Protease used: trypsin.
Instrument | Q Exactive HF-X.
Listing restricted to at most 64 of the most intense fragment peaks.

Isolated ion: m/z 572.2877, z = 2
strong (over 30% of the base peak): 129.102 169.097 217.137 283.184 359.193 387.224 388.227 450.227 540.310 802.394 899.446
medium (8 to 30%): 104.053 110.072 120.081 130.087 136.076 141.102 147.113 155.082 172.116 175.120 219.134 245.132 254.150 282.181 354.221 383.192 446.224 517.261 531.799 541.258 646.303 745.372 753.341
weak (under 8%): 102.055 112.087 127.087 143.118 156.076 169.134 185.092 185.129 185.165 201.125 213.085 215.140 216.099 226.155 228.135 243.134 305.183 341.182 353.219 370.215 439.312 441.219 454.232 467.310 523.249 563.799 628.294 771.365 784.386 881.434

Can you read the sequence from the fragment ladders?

Taking the precursor at m/z 572.2877 with its charge of 2+, we get a neutral mass of 1142.561 Da.

y ladder (C-terminus first), start = water + proton (19.018):
y1 147.113: +128.095 = K
y3 359.193: +212.080 = a gap that may be D + P (this step gives no order)
y4 446.224: +87.031 = S
y5 517.261: +71.037 = A
y6 646.303: +129.042 = E
y7 745.372: +99.069 = V
y8 802.394: +57.022 = G
y9 899.446: +97.052 = P
Delta (MH+ - last y): 244.12 = a gap that may be F + P, or L/I + M (this step gives no order)

The steps fix {244.12}PGVEAS{212.080}K, where a mass stands for residues that they leave open.

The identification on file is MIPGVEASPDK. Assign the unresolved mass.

Gap 244.12 -> MI (244.125)
Gap 212.080 -> PD (212.080)
Peptide mass: 1142.564 Da (calculated).

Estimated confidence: 99%
Labelled peaks:
- immonium E, 102.055
- immonium M, 104.053
- internal PG-CO, 127.087
- y1-H2O, 129.102
- y1-NH3, 130.087
- y1, 147.113
- internal PG, 155.082
- internal SP, 185.092
- internal PD, 213.085
- a2, 217.137
- b2, 245.132
- internal PGV, 254.150
- y3-H2O, 341.182
- y3, 359.193
- internal PGVE, 383.192
- y9-H2O++, 441.219
- y4, 446.224
- y9++, 450.227
- internal PGVEA, 454.232
- y5, 517.261
- internal PGVEAS, 541.258
- y6-H2O, 628.294
- y6, 646.303
- y7, 745.372
- y8-H2O, 784.386
- y8, 802.394
- y9-H2O, 881.434
- y9, 899.446